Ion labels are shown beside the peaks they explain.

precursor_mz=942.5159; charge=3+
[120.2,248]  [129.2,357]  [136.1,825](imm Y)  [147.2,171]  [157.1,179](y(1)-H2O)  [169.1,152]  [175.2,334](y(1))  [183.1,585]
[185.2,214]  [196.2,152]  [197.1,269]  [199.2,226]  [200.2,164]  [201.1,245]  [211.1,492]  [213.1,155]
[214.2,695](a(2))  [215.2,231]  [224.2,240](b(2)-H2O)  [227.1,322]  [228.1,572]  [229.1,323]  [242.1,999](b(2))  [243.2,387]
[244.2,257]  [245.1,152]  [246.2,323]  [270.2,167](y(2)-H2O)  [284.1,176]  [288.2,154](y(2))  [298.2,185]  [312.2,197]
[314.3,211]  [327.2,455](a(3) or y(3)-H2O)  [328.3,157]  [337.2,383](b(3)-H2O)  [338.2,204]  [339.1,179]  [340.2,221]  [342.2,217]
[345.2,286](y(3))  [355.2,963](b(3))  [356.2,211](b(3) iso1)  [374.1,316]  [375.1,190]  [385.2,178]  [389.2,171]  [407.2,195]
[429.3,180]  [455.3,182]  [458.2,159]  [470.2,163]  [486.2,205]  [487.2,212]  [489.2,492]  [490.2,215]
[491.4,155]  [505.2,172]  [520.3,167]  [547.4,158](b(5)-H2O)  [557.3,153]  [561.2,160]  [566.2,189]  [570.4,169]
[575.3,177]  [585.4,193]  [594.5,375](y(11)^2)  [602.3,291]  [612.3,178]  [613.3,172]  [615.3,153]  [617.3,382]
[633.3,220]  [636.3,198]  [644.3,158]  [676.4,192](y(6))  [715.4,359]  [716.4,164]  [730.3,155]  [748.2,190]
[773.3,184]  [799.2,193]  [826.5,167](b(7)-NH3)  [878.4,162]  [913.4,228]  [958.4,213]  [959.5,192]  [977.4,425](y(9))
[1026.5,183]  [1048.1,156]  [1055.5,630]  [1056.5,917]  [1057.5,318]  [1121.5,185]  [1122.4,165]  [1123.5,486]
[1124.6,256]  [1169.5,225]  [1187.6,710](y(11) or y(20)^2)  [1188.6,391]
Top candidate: QLLPIYDKPMIYYPLSTLM[Oxidation]LAGIR (0.90)
PTMs: oxidation on M19
Elemental formula: C133H213N29O34S2
Calculated mass: 2824.5271 Da
Bond coverage: 8 of 23
Measured neutral mass: 2824.526 Da
Stretches of unproven order: Q1-L2, P4-Y13, P14-L15, S16-L18, M19-A21

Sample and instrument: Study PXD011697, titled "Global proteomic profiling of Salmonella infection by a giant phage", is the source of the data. Material from Salmonella phage SPN3US was analysed. Sample details: material: cells; medium: M9CA medium with glucose. Digestion enzyme: trypsin. Run on Orbitrap Fusion Lumos. Low-resolution MS/MS; allow 0.5 m/z on fragment masses.